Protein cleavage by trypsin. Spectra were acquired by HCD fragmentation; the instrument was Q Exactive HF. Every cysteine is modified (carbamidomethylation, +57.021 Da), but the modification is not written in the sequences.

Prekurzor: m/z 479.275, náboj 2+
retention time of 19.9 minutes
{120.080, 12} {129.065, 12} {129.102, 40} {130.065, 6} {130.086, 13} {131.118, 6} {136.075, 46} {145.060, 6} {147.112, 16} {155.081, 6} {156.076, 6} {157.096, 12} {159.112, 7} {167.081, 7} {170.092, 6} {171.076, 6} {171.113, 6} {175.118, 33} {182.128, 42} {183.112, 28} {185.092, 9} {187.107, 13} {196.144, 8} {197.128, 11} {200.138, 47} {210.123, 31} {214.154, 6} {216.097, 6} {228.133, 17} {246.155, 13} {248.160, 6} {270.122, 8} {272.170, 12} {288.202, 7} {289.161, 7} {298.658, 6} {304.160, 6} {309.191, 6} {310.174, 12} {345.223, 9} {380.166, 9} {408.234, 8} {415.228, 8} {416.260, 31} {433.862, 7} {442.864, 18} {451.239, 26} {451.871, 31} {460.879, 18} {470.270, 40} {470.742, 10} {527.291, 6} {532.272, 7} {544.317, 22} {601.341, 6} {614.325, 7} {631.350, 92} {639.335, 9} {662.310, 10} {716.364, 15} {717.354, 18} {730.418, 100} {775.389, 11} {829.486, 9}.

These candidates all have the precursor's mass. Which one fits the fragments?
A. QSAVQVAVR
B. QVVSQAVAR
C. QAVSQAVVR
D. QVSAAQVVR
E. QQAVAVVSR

Which one? B, QVVSQAVAR. Matched b and y fragment ions: 4 for A, 9 for B, 2 for C, 4 for D and 2 for E.

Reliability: confident
Fragment annotation:
int VS-CO	159.112
int AV	171.113
y1	175.118
int VS	187.107
a2	200.138
b2-H2O	210.123
int SQ	216.097
b2	228.133
y2	246.155
b3-H2O	309.191
b3-NH3	310.174
y3	345.223
y4	416.260
precursor-H2O^2+	470.270
y5-NH3	527.291
y5	544.317
y6-NH3	614.325
y6	631.350
y7	730.418
y8	829.486